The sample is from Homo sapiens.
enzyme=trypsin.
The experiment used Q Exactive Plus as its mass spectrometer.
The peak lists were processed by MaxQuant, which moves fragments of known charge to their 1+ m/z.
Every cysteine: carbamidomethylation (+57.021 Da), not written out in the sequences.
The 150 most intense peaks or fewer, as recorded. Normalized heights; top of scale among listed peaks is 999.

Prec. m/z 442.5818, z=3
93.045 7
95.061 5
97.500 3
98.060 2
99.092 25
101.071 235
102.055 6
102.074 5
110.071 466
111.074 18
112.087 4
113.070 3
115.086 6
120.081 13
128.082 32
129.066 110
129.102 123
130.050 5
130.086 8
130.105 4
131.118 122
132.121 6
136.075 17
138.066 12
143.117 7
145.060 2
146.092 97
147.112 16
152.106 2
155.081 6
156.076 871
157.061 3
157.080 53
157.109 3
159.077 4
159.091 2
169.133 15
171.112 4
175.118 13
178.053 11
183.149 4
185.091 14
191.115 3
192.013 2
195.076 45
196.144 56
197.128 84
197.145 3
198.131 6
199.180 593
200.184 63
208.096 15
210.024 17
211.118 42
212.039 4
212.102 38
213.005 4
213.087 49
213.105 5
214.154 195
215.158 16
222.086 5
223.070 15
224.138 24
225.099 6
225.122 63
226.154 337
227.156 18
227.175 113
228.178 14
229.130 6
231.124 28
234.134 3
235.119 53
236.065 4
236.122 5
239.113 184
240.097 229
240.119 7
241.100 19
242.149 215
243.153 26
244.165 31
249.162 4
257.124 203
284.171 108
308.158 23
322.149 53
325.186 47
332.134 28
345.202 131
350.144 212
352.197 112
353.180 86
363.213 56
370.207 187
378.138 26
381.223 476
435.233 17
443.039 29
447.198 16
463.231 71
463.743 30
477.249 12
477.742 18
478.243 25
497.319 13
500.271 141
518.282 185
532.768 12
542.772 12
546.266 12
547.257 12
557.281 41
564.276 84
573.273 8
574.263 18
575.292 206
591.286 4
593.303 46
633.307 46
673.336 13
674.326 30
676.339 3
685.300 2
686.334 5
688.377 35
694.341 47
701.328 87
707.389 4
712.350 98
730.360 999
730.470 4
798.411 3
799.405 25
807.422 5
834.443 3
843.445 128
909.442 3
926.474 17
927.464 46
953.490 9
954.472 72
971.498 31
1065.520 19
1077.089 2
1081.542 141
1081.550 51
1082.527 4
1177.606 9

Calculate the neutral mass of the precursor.
Result 1324.724 Da; calc: (m/z − 1.00728) × 3.

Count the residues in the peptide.
The peptide is 11 residues long.

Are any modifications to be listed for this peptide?
No, there is none to report.

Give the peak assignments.
mz,ion
730.360,y(6)
156.076,y(1)
199.180,a(2)
381.223,y(3)
110.071,imm H
226.154,PK internal
101.071,imm Q
242.149,LQ internal
350.144,PDH internal
575.292,PDHPK internal
257.124,QQ internal
214.154,LQ-CO internal
370.207,LQQ internal
518.282,y(4)
500.271,y(4)-H2O
843.445,y(7)
227.175,b(2)
284.171,y(2)
712.350,y(6)-H2O
954.472,y(8)-NH3
463.231,IPDH internal
200.184,a(2) 13C
363.213,y(3)-H2O
157.080,y(1) 13C
235.119,HP internal
1081.550,y(9)-H2O
213.087,PD internal
633.307,y(5)
971.498,y(8)
243.153,LQ internal 13C
478.243,DHPK internal
477.742,y(8)-NH3(2+)
227.156,PK internal 13C
111.074,imm H 13C
215.158,LQ-CO internal 13C
447.198,PDHP internal
228.178,b(2) 13C
185.091,PD-CO internal
138.066,y(1)-H2O
477.249,y(8)-H2O(2+)
953.490,y(8)-H2O
229.130,QQ-CO internal
102.074,imm Q 13C
236.122,HP internal 13C
1082.527,y(9)-NH3
191.115,y(3)(2+)

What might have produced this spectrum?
{"ILQQIPDHPKH": "secure"}

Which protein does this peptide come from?
Desmocollin-1 (DSC1, Q08554), residues 283 to 293.

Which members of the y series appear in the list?
y1, y2, y3, y4, y5, y6, y7 and y8.

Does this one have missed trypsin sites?
1, on the C-terminal side of K10.